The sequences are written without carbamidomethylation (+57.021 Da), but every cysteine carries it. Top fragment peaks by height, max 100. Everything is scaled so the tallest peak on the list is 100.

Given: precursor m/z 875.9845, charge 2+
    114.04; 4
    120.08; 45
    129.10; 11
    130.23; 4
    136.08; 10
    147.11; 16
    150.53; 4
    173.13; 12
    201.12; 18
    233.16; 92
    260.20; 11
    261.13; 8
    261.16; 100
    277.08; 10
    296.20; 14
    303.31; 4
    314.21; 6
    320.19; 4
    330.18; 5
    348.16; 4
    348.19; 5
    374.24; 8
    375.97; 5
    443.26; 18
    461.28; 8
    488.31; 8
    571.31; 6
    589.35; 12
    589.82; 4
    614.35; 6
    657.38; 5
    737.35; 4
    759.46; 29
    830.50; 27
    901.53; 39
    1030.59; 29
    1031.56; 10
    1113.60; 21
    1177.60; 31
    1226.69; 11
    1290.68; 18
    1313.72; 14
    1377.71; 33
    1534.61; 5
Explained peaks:
* 147.11 = y1+
* 260.20 = y2+
* 488.31 = y4+
* 589.35 = y5+
* 759.46 = y7+
* 830.50 = y8+
* 901.53 = y9+
* 1030.59 = y10+
* 1177.60 = y11+
* 1290.68 = y12+
* 1377.71 = y13+
* 261.16 = b2+
* 374.24 = b3+
* 461.28 = b4+
* 129.10 = y1-H2O+
* 1113.60 = y11-CH4SO+
* 1226.69 = y12-CH4SO+
* 1313.72 = y13-CH4SO+
* 443.26 = b4-H2O+
* 233.16 = a2+
* 173.13 = internal LS-CO
* 201.12 = internal LS
* 277.08 = internal M(ox)E
* 296.20 = internal LSL-H2O
* 314.21 = internal LSL
* 330.18 = internal FLS-H2O
* 348.16 = internal SLM(ox)
* 348.19 = internal FLS
* 120.08 = Imm-F
ID: IFLSLM(ox)EAAGLTDLLK
Confidence in the match: 99%
Modifications: oxidation on M6 | Explained intensity: 89% | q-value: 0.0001 | Protein: Periostin (postnb, A0A0R4IS83) | Position in protein: 511-526 | Order taken from the database: I1-F2, G10-L11, D13-L14

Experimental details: Sample origin: Danio rerio. Sample conditions: material: larval heads. Cleavage enzyme: trypsin. MS used: Q Exactive. These are deconvoluted peaks, so an ion of higher charge, the precursor included, can appear at its 1+ m/z.